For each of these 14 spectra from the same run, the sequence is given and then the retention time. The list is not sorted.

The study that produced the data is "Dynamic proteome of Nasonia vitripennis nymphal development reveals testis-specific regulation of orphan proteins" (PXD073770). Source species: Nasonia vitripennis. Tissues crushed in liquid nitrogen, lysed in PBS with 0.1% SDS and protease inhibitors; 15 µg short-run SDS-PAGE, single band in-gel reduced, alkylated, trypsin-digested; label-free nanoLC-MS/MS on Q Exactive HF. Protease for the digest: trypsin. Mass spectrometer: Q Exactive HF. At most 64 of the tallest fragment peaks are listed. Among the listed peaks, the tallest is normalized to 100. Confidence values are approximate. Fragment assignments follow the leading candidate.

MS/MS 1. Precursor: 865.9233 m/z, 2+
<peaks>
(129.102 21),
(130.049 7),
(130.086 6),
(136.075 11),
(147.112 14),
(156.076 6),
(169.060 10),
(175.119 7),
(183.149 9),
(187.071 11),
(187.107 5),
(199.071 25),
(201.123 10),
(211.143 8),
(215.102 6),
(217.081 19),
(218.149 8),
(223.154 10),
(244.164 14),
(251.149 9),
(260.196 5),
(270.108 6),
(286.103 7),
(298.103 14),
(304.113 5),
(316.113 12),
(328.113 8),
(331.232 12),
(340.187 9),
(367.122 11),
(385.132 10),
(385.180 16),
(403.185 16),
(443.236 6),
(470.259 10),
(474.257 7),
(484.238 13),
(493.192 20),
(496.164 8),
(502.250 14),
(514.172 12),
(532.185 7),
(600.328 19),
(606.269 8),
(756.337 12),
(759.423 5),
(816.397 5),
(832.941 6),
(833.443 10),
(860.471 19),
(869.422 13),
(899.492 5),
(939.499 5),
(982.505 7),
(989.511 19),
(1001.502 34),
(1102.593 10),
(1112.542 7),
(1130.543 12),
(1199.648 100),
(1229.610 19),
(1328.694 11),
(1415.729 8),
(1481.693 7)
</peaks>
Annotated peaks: y1 +K 147.112; y2 +A 218.149; y3 +L 331.232; y7 759.423; y8 +T 860.471; y9 +E 989.511; y10 +L 1102.593; y11 +P 1199.648; y11²⁺ 600.328; y12 +E 1328.694; y13 +S 1415.729; b2 +EG 187.071; b3 +E 316.113; b5 +SE 532.185; y1-H2O 129.102; y1-NH3 130.086; y2-NH3 201.123; b2-H2O 169.060; b3-H2O 298.103; b4-H2O 385.132; b5-H2O 514.172; int PL-CO 183.149; int ES-H2O 199.071; int PL 211.143; int ES 217.081; int EPL 340.187
Call: EGESEPLETDEAILAK
Match probability: 0.99
Could also be: none close
RT: 60.8 min

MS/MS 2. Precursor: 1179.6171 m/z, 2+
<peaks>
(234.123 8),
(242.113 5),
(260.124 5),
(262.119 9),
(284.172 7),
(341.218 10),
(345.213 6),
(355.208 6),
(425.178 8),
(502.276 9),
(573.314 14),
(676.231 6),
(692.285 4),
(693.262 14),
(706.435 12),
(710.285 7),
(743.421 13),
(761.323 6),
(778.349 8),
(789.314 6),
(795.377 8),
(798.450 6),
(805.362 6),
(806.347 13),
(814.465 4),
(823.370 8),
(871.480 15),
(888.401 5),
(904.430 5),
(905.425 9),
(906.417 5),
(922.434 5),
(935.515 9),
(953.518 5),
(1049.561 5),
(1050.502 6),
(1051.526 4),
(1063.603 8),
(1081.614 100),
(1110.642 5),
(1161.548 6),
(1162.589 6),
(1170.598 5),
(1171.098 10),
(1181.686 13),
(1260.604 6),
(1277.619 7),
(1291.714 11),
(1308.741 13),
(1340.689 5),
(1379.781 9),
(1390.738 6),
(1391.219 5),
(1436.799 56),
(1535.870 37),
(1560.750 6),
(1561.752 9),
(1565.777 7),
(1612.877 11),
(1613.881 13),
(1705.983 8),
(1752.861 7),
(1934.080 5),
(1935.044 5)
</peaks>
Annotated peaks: y2 +HK 284.172; y3 +A 355.208; y4 +F 502.276; y5 +A 573.314; y7 +GI 743.421; y8 +A 814.465; y9 +G 871.480; y11 +PL 1081.614; y13 +QV 1308.741; y14 +A 1379.781; y15 +G 1436.799; y16 +V 1535.870; y18 +GI 1705.983; y21 +GGN 1934.080; b2 +NF 262.119; b3 +Y 425.178; b7 710.285; b8 +I 823.370; b9 +V 922.434; b11 +GA 1050.502; b13 +QV 1277.619; y13-NH3 1291.714; b7-H2O 692.285; b7-NH3 693.262; b8-H2O 805.362; b8-NH3 806.347; b9-H2O 904.430; b9-NH3 905.425; b13-NH3 1260.604; a2 234.123; a8 795.377; prec-NH3²⁺ 1171.098; int IVGA 341.218
Call: NFYGGNGIVGAQVPLGAGIAFAHK
Match probability: 0.99
Could also be: none close
RT: 79.0 min

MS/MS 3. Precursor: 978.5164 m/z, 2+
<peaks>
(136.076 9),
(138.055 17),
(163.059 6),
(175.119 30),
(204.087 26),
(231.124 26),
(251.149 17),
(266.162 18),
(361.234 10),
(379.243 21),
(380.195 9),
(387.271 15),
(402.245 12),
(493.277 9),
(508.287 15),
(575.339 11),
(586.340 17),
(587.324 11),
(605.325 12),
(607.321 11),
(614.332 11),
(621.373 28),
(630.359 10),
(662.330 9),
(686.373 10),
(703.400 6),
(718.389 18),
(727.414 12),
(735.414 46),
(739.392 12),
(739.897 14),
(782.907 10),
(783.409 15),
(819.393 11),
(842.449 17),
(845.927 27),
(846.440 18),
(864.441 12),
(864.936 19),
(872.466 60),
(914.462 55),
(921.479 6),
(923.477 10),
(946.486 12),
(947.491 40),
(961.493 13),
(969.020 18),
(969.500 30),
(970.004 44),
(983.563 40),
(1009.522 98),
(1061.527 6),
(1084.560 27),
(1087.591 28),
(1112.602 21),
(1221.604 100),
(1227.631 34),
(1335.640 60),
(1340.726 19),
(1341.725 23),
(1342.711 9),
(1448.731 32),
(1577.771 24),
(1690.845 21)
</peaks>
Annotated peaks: y1 +R 175.119; y3 +NL 402.245; y5 +ME 662.330; y7 +PI 872.466; y8 +H 1009.522; y10 +PD 1221.604; y11 +N 1335.640; y12 +I 1448.731; y13 +E 1577.771; y14 +L 1690.845; y14²⁺ 845.927; y15²⁺ +H 914.462; b2 +KH 266.162; b3 +L 379.243; b4 +E 508.287; b5 +I 621.373; b6 +N 735.414; b8 +PD 947.491; b9 +H 1084.560; b3-H2O 361.234; b6-NH3 718.389; prec-H2O²⁺ 969.500; prec-NH3²⁺ 970.004; int HL 251.149; int HLE 380.195; int HLEI 493.277
Call: KHLEINPDHPIMENLR
Match probability: 0.90
Could also be: none close
Probable co-eluting peptide: ILYSHLDEPQKQDIVR, 2+, precursor 977.52. Ions: y3 387.271; b5 614.332; y5 630.359; b6 727.414; y8 983.563; y9 1112.602; y10 1227.631
RT: 40.4 min

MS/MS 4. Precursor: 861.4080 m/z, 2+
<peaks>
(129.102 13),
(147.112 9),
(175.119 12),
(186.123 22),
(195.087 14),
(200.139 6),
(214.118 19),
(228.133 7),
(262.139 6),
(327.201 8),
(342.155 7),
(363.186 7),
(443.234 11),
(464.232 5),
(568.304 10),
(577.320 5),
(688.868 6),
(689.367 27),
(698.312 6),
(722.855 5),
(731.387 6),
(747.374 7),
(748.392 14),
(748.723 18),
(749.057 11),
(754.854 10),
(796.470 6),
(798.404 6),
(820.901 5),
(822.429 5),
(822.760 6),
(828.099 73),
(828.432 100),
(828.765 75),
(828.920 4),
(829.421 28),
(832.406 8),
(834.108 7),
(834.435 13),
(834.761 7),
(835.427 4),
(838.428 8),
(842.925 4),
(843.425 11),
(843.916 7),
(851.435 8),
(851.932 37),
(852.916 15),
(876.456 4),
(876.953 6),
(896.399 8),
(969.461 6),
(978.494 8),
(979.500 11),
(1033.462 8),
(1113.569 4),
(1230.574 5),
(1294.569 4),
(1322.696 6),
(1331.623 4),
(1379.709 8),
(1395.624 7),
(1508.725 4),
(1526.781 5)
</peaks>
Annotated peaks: y1 +K 147.112; y2 +D 262.139; y3 +T 363.186; y4 +T 464.232; y5 +L 577.320; y8 +GM[Oxidation]D 896.399; y9 +H 1033.462; y11 +NF 1294.569; y12 +T 1395.624; y12²⁺ 698.312; y13²⁺ +L 754.854; b2 +NV 214.118; b3 +L 327.201; b6 +TNF 689.367; y1-H2O 129.102; y8-CH4SO 832.406; y9-CH4SO 969.461; y11-CH4SO 1230.574; y12-CH4SO 1331.623; y13-CH4SO²⁺ 722.855; a2 186.123
Call: NVLTNFHGM[Oxidation]DLTTDK
Match probability: 0.99
Could also be: none close
RT: 47.1 min

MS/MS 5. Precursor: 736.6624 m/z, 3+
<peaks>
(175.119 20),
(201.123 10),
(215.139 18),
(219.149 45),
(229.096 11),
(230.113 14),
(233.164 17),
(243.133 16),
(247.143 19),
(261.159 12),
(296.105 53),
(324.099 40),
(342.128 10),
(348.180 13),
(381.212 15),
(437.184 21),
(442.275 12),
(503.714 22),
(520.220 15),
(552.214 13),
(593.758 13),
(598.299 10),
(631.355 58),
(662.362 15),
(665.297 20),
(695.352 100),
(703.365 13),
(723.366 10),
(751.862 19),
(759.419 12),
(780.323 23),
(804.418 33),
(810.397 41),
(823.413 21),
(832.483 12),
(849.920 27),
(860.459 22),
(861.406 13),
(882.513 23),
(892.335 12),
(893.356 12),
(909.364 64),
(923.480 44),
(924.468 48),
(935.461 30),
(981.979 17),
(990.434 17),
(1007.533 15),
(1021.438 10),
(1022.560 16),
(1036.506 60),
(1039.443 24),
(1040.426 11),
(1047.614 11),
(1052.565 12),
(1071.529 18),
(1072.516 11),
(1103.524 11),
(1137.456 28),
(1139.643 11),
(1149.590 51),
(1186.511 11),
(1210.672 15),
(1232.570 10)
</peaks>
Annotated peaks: y1 +R 175.119; y4 +LM[Oxidation]Y 598.299; y5 +P 695.352; y5²⁺ 348.180; y6 +Q 823.413; y7 +T 924.468; y8 +F 1071.529; b5 552.214; b6 +I 665.297; b7 +D 780.323; b8 +E 909.364; b9²⁺ +P 503.714; b10 +M 1137.456; y5-CH4SO 631.355; y7-CH4SO 860.459; y8-CH4SO 1007.533; b8-NH3 892.335; int DEP 342.128
Call: NGHNEIDEPMFTQPLM[Oxidation]YR
Match probability: 0.90
Could also be: none close
RT: 62.2 min

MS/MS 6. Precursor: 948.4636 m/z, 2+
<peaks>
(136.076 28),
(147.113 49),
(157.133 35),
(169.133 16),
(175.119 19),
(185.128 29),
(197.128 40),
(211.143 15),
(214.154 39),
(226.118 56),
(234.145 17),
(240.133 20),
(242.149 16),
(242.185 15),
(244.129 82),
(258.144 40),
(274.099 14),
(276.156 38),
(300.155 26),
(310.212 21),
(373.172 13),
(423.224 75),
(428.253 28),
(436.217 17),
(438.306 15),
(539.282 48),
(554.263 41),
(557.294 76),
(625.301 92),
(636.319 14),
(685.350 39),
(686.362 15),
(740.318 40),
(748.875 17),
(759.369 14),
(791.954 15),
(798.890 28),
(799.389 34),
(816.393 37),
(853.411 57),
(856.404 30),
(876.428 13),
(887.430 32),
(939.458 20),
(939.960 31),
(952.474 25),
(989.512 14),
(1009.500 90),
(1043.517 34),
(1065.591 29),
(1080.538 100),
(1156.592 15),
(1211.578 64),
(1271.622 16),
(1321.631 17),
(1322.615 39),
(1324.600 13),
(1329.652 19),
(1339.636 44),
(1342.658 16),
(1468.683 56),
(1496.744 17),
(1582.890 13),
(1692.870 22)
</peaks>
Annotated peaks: y1 +K 147.113; y2 +E 276.156; y3 +F 423.224; y4 +M 554.263; y5 +A 625.301; y7 +LD 853.411; y8 +V 952.474; y9 +G 1009.500; y10 +A 1080.538; y11 +M 1211.578; y12 +Q 1339.636; y13 +E 1468.683; y14²⁺ +K 798.890; y15²⁺ +D 856.404; b2 +AL 185.128; b3 +D 300.155; b4 +K 428.253; b5 +E 557.294; b6 +Q 685.350; b7 +M 816.393; b8 +A 887.430; b10 +GV 1043.517; b11 +L 1156.592; b12 +D 1271.622; b12²⁺ 636.319; b13 +A 1342.658; y2-H2O 258.144; y12-H2O 1321.631; y12-NH3 1322.615; b5-H2O 539.282; a2 157.133; prec-H2O²⁺ 939.458; prec-NH3²⁺ 939.960; int DK 244.129; int DKE 373.172; y14²⁺ M+1 799.389
Call: ALDKEQMAGVLDAMFEK
Match probability: 0.99
Could also be: none close
RT: 80.5 min

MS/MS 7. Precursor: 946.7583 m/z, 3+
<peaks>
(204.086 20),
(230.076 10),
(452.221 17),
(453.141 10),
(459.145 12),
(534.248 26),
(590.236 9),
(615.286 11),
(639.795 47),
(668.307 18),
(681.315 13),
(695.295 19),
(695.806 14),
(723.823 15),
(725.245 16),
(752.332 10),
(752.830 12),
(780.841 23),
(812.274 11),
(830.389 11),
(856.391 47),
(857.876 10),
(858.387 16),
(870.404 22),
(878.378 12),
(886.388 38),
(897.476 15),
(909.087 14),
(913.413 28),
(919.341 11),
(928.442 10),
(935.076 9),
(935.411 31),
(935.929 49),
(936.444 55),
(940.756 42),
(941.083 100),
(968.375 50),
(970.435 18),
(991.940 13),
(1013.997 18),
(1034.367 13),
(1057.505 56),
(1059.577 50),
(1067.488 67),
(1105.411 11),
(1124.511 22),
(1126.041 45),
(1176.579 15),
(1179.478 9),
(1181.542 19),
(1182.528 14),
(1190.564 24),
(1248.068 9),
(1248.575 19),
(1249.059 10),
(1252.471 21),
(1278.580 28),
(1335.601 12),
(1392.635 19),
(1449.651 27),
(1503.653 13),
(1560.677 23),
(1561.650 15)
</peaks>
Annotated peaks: y4 452.221; y5 +Y 615.286; y8 +PGS 856.391; y9 +G 913.413; y10 +G 970.435; y11 +P 1067.488; y11²⁺ 534.248; y12 +G 1124.511; y13 +G 1181.542; y14 +P 1278.580; y14²⁺ 639.795; y15 +G 1335.601; y15²⁺ 668.307; y16 +G 1392.635; y17 +G 1449.651; y19²⁺ +PL 830.389; y22²⁺ +PGG 935.929; y23²⁺ +R 1013.997; y24²⁺ +S 1057.505; y25²⁺ +H 1126.041; y26²⁺ +E 1190.564; y27²⁺ +D 1248.068; b2 +ND 230.076; b4 +ND 459.145; b6 +EH 725.245; b7 +S 812.274; b8 +R 968.375; b11 +PGG 1179.478; b11²⁺ 590.236; b14²⁺ +PLG 723.823; b15 +G 1503.653; b15²⁺ 752.332; b16 +G 1560.677; b16²⁺ 780.841; b18²⁺ +PG 857.876; b19²⁺ +G 886.388; b22²⁺ +PGG 991.940; b10-NH3 1105.411; prec-H2O³⁺ 940.756; prec-NH3³⁺ 941.083; b15²⁺ M+1 752.830; y27²⁺ M+1 1248.575
Call: NDNDEHSRPGGPLGGGPGGPGGPGSYGYGR
Match probability: 0.99
Could also be: none close
RT: 38.2 min

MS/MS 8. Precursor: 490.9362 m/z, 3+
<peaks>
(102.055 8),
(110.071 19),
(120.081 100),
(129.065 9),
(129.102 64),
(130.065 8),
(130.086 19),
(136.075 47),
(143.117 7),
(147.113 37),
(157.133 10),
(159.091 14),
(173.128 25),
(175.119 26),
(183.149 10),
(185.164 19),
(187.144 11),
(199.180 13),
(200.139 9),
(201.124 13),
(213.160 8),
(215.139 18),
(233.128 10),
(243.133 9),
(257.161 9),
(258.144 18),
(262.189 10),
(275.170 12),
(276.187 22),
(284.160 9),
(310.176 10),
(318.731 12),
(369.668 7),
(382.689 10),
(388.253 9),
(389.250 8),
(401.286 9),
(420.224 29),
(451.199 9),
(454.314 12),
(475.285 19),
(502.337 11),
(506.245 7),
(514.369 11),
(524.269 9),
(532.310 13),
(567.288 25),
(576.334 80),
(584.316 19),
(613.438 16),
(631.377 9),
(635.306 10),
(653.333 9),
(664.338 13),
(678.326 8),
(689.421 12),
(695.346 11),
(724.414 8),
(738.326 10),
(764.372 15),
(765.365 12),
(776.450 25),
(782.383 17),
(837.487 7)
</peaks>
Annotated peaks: y1 +K 147.113; y2 +Q 275.170; y3 +L 388.253; y4 +S 475.285; y5 +T 576.334; y6 +I 689.421; y7 +S 776.450; b4 420.224; b5 +F 567.288; b6 +Q 695.346; b7 +S 782.383; y1-H2O 129.102; y1-NH3 130.086; y2-H2O 257.161; y2-NH3 258.144; b6-NH3 678.326; b7-H2O 764.372; b7-NH3 765.365; b7-H2O²⁺ 382.689; int SI-CO 173.128; int IT-CO 187.144; int SI 201.124; int IT 215.139; imm F 120.081
Call: KGSFFQSITSLQK
Match probability: 0.99
Could also be: none close
RT: 58.3 min

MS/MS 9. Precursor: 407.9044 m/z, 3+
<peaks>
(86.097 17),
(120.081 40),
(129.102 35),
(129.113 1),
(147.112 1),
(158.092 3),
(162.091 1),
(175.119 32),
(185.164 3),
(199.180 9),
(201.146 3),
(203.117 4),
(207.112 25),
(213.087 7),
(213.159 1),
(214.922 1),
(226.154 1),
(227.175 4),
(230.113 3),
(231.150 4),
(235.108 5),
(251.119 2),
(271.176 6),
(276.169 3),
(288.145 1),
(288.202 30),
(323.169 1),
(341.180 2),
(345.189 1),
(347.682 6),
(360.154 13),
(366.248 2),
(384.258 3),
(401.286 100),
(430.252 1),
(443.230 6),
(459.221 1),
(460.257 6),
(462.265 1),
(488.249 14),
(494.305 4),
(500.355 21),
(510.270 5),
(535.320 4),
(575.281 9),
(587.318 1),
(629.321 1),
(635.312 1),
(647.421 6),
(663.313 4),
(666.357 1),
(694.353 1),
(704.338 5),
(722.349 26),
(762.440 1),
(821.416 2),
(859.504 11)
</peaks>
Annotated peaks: y1 +R 175.119; y2 +I 288.202; y3 +L 401.286; y3²⁺ 201.146; y4 +V 500.355; y5 +F 647.421; y6 +D 762.440; y7 +P 859.504; y7²⁺ 430.252; y8²⁺ +K 494.305; b2 +SF 235.108; b4 +KP 460.257; b5 +D 575.281; b5²⁺ 288.145; b6 +F 722.349; b7 +V 821.416; y1-NH3 158.092; y2-NH3 271.176; y3-NH3 384.258; b3-H2O 345.189; b4-NH3 443.230; b6-H2O 704.338; a2 207.112; a6 694.353; int VL-CO 185.164; int LI-CO 199.180; int PD 213.087; int VL 213.159; int KP 226.154; int LI 227.175; int FK 276.169; int KPD 341.180; int PDF 360.154; int PDFV 459.221; int FKPD 488.249; imm L/I 86.097; imm F 120.081; imm R 129.113
Call: SFKPDFVLIR
Match probability: 0.99
Could also be: none close
RT: 63.4 min

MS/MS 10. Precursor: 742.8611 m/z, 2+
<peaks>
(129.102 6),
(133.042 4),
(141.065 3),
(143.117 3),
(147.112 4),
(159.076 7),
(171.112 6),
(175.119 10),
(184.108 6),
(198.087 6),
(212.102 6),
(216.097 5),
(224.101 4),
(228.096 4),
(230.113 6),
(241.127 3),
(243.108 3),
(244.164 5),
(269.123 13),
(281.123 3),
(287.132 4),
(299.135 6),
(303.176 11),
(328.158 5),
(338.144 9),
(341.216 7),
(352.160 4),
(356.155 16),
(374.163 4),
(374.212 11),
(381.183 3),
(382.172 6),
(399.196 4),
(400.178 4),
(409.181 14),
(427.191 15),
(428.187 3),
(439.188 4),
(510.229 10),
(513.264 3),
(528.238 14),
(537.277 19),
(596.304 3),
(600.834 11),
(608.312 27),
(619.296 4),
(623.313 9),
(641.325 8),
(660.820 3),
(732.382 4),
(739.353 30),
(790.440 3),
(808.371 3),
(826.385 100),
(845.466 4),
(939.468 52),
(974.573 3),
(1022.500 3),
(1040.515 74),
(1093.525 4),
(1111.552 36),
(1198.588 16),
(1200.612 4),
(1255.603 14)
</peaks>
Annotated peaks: y1 +R 175.119; y3 +GA 303.176; y4 +A 374.212; y5 +Y 537.277; y6 +A 608.312; y7 +M 739.353; y8 +S 826.385; y9 +L 939.468; y10 +T 1040.515; y11 +A 1111.552; y12 +S 1198.588; y13 +G 1255.603; b3 +AGT 230.113; b4 +G 287.132; b5 +S 374.163; y8-H2O 808.371; y10-H2O 1022.500; y13-H2O²⁺ 619.296; b3-H2O 212.102; b4-H2O 269.123; b5-H2O 356.155; b6-H2O 427.191; b7-H2O 528.238; b8-H2O 641.325; int GT-H2O 141.065; int GT 159.076; int GTG-H2O 198.087; int GTG 216.097
Call: AGTGSATLSMAYAGAR
Match probability: 0.99
Could also be: none close
RT: 46.8 min

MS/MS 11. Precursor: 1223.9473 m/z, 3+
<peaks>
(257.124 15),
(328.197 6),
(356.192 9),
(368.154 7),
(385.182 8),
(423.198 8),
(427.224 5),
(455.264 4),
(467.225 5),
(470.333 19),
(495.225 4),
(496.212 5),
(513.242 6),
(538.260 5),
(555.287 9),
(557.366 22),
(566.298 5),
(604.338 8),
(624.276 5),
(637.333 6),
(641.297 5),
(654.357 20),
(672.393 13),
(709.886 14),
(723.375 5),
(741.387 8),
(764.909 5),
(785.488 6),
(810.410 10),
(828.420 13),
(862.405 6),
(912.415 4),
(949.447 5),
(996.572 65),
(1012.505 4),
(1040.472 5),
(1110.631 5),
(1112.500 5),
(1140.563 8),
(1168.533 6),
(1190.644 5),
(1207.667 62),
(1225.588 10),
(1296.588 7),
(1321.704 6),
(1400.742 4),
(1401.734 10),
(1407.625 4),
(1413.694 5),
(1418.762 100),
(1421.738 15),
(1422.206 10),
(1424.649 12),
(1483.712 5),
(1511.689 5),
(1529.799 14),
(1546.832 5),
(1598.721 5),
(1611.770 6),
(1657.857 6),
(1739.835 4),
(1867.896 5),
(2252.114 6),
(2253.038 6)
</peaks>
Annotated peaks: y4 470.333; y5 +S 557.366; y6 +D 672.393; y9 +PNL 996.572; y11 +PN 1207.667; y11²⁺ 604.338; y12 +N 1321.704; y13 +P 1418.762; y13²⁺ 709.886; y14 +Q 1546.832; b3 +AQG 257.124; b4 +V 356.192; b6 +AQ 555.287; b7 +V 654.357; b8 +S 741.387; b9 +S 828.420; b11 +PS 1012.505; b13 +GA 1140.563; b16 +SQQ 1483.712; b17 +Q 1611.770; b18 +Q 1739.835; b19 +Q 1867.896; y11-NH3 1190.644; y13-H2O 1400.742; y13-NH3 1401.734; y14-NH3 1529.799; y14-H2O²⁺ 764.909; y15-NH3 1657.857; b6-NH3 538.260; b7-NH3 637.333; b8-H2O 723.375; b9-H2O 810.410; a4 328.197; int QQQ 385.182; int PNPN 423.198; int QQQQ 513.242
Call: AQGVAQVSSPSGASQQQQQQQQPNPNPNLDSPLIK
Match probability: 0.99
Could also be: none close
RT: 57.7 min

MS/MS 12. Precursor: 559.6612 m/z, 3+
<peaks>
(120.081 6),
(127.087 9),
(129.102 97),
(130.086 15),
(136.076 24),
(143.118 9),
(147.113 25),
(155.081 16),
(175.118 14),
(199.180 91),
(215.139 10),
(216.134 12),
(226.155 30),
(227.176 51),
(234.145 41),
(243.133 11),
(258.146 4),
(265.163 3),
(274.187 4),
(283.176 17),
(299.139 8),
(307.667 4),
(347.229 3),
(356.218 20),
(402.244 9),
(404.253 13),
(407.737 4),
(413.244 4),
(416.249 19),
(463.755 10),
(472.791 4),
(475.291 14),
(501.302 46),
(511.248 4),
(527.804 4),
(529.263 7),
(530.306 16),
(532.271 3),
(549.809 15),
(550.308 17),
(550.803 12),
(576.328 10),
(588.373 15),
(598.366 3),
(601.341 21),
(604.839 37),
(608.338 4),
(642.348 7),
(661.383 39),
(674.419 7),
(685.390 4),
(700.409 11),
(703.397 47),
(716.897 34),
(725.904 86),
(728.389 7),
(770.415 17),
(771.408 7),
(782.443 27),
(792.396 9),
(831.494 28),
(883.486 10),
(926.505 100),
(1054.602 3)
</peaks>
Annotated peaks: y1 +R 175.118; y2 +V 274.187; y3 +Q 402.244; y4 +Q 530.306; y5 +A 601.341; y6 +V 700.409; y8 +PE 926.505; y8²⁺ 463.755; y9 +K 1054.602; y9²⁺ 527.804; y10²⁺ +P 576.328; y11²⁺ +G 604.839; y12²⁺ +L 661.383; y13²⁺ +E 725.904; y14²⁺ +L 782.443; b2 +LL 227.176; b3 +E 356.218; y13-H2O²⁺ 716.897; b8-NH3 831.494; b8-NH3²⁺ 416.249; a2 199.180; int GP-CO 127.087; int GP 155.081; int LE-CO 215.139; int PK 226.155; int LE 243.133; int GPK 283.176
Call: LLELGPKPEVAQQVR
Match probability: 0.99
Could also be: none close
RT: 48.9 min

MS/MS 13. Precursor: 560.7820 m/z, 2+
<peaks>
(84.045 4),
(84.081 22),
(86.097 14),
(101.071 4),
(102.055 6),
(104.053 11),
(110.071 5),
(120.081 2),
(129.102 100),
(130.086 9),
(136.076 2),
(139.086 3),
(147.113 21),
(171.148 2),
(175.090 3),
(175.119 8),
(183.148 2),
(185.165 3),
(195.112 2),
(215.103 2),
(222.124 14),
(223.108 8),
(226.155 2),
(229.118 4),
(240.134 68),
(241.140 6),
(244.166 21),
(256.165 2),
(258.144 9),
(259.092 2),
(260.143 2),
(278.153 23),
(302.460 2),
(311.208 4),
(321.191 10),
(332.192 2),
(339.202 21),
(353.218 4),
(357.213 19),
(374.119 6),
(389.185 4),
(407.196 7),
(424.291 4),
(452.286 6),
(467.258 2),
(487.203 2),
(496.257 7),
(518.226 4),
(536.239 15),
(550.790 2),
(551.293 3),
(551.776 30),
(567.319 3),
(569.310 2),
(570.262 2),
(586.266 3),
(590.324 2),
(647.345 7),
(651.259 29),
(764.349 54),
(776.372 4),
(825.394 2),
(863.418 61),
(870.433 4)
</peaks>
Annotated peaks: y1 +K 147.113; y2 +M 278.153; y3 +E 407.196; y4 +E 536.239; y5 +D 651.259; y6 +L 764.349; y7 +V 863.418; y8²⁺ +K 496.257; b2 +EK 258.144; b3 +V 357.213; y1-H2O 129.102; y1-NH3 130.086; y2-H2O 260.143; y3-H2O 389.185; y4-H2O 518.226; b2-H2O 240.134; b3-H2O 339.202; b4-H2O 452.286; b5-H2O 567.319; b7-H2O 825.394; a1 102.055; prec-H2O²⁺ 551.776; int LD 229.118; int EE 259.092; int DEE 374.119; int LDEE 487.203; imm E-H2O 84.045; imm K-NH3 84.081; imm L/I 86.097; imm M 104.053
Call: EKVLDEEMK
Match probability: 0.99
Could also be: none close
RT: 23.6 min

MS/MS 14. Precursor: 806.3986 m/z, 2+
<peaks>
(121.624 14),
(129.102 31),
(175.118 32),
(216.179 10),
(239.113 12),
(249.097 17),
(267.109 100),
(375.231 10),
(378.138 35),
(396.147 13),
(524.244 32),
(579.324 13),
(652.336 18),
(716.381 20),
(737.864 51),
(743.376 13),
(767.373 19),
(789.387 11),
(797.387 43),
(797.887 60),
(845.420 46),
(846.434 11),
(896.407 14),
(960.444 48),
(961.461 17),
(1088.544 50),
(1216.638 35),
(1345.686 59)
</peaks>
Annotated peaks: y1 +R 175.118; y3 +IS 375.231; y5 +GF 579.324; y6 +H 716.381; y7 +E 845.420; y8 +D 960.444; y9 +K 1088.544; y10 +K 1216.638; y11 +E 1345.686; y12²⁺ +E 737.864; b2 +HE 267.109; b3 +E 396.147; b4 +K 524.244; b5 +K 652.336; b6 +D 767.373; b7 +E 896.407; b2-H2O 249.097; b3-H2O 378.138; a2 239.113; prec-H2O²⁺ 797.387; prec-NH3²⁺ 797.887
Call: HEEKKDEHGFISR
Match probability: 0.99
Could also be: none close
RT: 10.8 min